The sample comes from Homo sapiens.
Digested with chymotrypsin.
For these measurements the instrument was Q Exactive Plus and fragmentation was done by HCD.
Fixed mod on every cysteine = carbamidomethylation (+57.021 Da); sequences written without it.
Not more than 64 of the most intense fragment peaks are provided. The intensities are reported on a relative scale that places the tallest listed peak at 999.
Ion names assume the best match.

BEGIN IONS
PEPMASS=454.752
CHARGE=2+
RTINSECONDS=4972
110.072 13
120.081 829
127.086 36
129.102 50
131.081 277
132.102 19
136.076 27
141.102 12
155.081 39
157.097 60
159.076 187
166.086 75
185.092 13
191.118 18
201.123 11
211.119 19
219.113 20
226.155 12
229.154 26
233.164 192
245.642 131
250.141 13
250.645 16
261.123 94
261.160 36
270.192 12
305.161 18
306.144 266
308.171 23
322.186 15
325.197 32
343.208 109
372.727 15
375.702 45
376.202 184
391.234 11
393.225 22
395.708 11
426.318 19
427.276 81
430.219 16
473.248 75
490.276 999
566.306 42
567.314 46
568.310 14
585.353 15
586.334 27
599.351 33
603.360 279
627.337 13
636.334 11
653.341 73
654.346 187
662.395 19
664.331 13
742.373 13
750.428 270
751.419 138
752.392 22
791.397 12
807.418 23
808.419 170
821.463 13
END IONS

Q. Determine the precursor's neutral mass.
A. Using (m/z − 1.00728) × 2, the mass is 907.489 Da.

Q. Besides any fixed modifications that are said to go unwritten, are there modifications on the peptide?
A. No modification to report.

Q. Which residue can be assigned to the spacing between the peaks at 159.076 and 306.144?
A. They sit 147.068 apart, and that matches phenylalanine (F) (residue mass 147.068).

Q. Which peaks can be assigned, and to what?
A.
166.086,y1 +F
322.186,y2 +R
393.225,y3 +A
490.276,y4 +P
245.642,y4(2+)
603.360,y5 +L
750.428,y6 +F
821.463,y7 +A
159.076,b2 +SA
306.144,b3 +F
305.161,y2-NH3
473.248,y4-NH3
586.334,y5-NH3
131.081,a2
191.118,internal AF-CO
219.113,internal AF
233.164,internal FL-CO
261.160,internal FL
325.197,internal PAR
120.081,imm(F)

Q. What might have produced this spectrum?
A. SAFLPARF
Match confidence: secure, 99%

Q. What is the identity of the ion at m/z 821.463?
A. The m/z 821.463 peak is y7, meaning the last 7 residues (AFLPARF), charge 1+.

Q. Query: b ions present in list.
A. b2 and b3.

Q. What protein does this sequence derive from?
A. 1-acyl-sn-glycerol-3-phosphate acyltransferase epsilon (AGPAT5, Q9NUQ2), residues 39 to 46.